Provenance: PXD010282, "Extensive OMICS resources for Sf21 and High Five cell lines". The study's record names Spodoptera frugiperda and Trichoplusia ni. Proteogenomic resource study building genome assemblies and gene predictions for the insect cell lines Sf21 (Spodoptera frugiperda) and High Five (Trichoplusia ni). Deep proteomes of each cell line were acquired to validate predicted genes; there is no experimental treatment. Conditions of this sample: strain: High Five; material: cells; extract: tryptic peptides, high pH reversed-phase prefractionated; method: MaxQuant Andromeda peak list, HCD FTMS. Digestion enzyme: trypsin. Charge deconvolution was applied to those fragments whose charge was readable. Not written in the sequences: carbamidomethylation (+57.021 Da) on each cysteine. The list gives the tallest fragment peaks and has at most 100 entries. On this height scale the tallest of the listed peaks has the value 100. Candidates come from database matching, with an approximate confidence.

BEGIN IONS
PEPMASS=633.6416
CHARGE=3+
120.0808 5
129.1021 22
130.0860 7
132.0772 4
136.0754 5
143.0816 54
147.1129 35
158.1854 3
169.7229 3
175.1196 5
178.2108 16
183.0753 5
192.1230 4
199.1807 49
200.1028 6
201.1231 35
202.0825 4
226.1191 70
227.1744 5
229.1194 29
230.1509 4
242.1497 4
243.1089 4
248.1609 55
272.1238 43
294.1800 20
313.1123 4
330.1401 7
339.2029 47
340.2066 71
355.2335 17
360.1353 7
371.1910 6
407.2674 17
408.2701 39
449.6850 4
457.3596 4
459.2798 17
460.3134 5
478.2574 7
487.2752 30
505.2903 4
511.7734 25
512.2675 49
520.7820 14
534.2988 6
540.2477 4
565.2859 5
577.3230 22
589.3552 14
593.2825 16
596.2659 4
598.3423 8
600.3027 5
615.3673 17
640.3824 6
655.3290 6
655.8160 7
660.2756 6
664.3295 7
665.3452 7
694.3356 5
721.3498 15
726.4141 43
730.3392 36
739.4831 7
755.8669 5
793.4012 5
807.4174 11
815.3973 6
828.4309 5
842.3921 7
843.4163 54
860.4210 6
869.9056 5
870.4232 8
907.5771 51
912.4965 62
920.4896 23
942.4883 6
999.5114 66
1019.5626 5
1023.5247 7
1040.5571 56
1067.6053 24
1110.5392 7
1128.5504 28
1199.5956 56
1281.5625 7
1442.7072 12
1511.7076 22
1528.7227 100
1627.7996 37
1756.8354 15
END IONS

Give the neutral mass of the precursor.
1897.903 Da [(m/z − 1.00728) × 3].

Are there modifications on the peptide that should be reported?
Yes, it carries carbamylation on the N-terminus.

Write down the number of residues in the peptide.
Residues: 17.

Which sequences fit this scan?
[+43.0058]-VEVSNQAEGVLHDTETK, 0.85

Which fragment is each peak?
147.1129 is y1, 248.1609 is y2, 478.2574 is y4, 593.2825 is y5, 730.3392 is y6, 843.4163 is y7, 942.4883 is y8, 999.5114 is y9, 1128.5504 is y10, 1199.5956 is y11, 600.3027 is y11++, 664.3295 is y12++, 721.3498 is y13++, 1528.7227 is y14, 1627.7996 is y15, 1756.8354 is y16, 143.0816 is b1, 272.1238 is b2, 371.1910 is b3, 129.1021 is y1-H2O, 130.0860 is y1-NH3, 230.1509 is y2-H2O, 1110.5392 is y10-H2O, 655.3290 is y12-H2O++, 655.8160 is y12-NH3++, 1511.7076 is y14-NH3, 755.8669 is y14-H2O++, 869.9056 is y16-H2O++, 330.1401 is internal SNQ

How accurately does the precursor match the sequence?
We calculate m/z 633.6412, so the error is +0.6 ppm.

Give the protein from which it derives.
Heat shock 70 kDa protein cognate 5 (LOC118278928, A0A5Q0TYX6, Spodoptera frugiperda), residues 586 to 602; number of other genes with the same peptide: 3.

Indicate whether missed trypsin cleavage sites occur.
No missed cleavages.

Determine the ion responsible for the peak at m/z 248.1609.
The signal at m/z 248.1609 is annotated y2: the last 2 residues (TK), charge 1+.